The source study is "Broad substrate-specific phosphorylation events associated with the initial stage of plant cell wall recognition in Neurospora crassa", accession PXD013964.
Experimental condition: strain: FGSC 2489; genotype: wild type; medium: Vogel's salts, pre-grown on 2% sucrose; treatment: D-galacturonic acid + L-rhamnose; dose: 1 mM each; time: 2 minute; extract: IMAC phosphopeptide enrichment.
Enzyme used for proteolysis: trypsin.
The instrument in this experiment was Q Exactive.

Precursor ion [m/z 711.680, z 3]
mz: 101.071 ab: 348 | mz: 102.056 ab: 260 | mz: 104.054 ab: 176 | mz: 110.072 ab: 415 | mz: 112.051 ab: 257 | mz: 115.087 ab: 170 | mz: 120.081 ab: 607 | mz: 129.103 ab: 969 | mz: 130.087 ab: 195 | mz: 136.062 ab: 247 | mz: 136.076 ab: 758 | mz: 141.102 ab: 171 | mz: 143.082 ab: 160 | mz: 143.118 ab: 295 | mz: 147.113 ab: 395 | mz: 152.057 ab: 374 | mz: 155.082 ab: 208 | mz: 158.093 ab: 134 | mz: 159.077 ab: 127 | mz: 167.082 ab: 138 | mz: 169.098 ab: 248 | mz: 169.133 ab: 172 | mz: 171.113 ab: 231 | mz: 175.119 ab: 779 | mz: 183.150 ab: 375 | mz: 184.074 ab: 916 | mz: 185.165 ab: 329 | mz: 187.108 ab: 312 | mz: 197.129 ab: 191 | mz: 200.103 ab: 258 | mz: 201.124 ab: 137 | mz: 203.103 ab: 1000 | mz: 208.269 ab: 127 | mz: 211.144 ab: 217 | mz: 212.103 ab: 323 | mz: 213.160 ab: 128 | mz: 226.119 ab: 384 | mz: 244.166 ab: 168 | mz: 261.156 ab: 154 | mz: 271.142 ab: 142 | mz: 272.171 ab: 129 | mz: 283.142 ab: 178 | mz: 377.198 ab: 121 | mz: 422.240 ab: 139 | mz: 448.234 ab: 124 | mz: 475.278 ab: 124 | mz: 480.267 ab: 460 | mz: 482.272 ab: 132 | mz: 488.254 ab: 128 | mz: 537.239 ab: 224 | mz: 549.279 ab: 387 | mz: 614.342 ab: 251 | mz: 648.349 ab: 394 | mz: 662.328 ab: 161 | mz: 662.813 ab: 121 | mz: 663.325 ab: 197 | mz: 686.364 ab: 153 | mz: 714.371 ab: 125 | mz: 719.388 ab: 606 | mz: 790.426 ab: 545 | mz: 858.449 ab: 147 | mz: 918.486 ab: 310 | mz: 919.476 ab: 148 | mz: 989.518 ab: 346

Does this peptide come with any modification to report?
Yes, report phosphorylation on S3.

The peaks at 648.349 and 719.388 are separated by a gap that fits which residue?
Difference 71.039, in line with alanine (A) (residue mass 71.037).

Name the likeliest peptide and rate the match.
* KNS[+79.9663]VAGPGPNAAAQAAVTAAMR | 99%

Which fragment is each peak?
175.119 y1; 719.388 y7; 790.426 y8; 648.349 y6; 549.279 y5; 226.119 b2-NH3; 101.071 immonium Q; 989.518 y10; 212.103 internal GPG; 918.486 y9; 537.239 b11^2+; 283.142 internal PNA; 104.054 immonium M; 271.142 internal AAQ; 158.093 y1-NH3; 482.272 b5-H3PO4; 488.254 b11-H3PO4^2+; 448.234 y4; 377.198 y3

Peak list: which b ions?
b11.

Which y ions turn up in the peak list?
y1, y3, y4, y5, y6, y7, y8, y9 and y10.